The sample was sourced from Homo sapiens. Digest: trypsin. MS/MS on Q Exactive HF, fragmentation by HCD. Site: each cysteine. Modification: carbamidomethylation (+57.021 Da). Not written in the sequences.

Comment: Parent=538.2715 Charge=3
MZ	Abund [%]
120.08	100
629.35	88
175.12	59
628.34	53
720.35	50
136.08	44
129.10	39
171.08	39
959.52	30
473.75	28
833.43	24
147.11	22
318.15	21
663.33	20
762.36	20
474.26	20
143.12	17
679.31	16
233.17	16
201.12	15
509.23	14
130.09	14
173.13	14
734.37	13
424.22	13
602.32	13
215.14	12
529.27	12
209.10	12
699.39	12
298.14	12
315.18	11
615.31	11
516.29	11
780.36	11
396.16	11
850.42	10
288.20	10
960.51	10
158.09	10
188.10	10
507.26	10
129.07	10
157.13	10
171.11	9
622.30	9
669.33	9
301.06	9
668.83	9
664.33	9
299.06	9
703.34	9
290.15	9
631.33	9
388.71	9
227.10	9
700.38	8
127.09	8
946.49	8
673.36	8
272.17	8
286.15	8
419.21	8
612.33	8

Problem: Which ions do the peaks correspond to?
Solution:
* 175.12 = y1
* 663.33 = y5
* 720.35 = y6
* 833.43 = y7
* 209.10 = b2
* 622.30 = b6
* 679.31 = b7
* 780.36 = b8
* 158.09 = y1-NH3
* 286.15 = y2-NH3
* 762.36 = b8-H2O

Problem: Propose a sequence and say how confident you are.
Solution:
1. AHGQDLGTLGSCLQR (prob. 0.99)

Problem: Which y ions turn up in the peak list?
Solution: y1, y5, y6 and y7.

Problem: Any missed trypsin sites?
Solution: None present.

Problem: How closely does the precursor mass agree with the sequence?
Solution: A theoretical m/z of 538.2669 puts the error at +8.6 ppm.

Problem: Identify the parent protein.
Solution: Collagen alpha-3(IV) chain (COL4A3, Q01955), residues 1482 to 1496.